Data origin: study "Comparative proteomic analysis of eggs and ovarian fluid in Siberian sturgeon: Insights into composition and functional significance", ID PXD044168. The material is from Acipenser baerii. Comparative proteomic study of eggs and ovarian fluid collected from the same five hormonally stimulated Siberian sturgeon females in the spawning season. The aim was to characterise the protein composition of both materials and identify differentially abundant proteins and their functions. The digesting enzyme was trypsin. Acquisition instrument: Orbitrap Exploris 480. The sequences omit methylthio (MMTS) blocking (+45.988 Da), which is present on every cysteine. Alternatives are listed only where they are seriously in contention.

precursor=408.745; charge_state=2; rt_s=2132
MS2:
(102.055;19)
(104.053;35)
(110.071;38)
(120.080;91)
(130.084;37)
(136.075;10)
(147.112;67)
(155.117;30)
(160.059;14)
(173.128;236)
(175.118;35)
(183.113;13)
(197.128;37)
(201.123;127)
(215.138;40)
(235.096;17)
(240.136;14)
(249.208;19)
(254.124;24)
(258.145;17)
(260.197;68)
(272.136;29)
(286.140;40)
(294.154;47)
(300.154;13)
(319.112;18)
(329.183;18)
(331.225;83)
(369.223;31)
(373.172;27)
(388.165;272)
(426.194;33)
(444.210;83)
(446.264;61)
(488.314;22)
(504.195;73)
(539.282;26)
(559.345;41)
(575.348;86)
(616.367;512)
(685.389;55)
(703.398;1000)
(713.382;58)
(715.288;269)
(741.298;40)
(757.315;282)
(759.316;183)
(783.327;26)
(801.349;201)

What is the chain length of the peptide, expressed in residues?
8 residues long.

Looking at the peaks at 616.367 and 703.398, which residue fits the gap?
Between the peaks lies a gap of 87.031, matching serine (S), for which the residue mass is 87.032.

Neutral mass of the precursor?
Subtract 1.00728 from the m/z and multiply the result by 2: 815.475 Da.

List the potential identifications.
LSGLDALK (99%)

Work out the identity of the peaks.
- 130.084: y1-NH3
- 147.112: y1
- 173.128: a2
- 183.113: b2-H2O
- 201.123: b2
- 240.136: b3-H2O
- 258.145: b3
- 260.197: y2
- 286.140: internal-GLD
- 300.154: internal-LDA
- 373.172: internal-SGLD
- 446.264: y4
- 539.282: b6-H2O
- 559.345: y5
- 616.367: y6
- 685.389: y7-H2O
- 703.398: y7

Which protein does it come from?
T-complex protein 1 subunit epsilon (EOD39_14371, A0A444UG24, Acipenser ruthenus), residues 28 to 35; it is shared, with other genes numbering 2.

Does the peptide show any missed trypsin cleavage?
Zero missed sites.

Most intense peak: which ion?
m/z 703.398 is identified as y7, representing the last 7 residues (SGLDALK), charge 1+.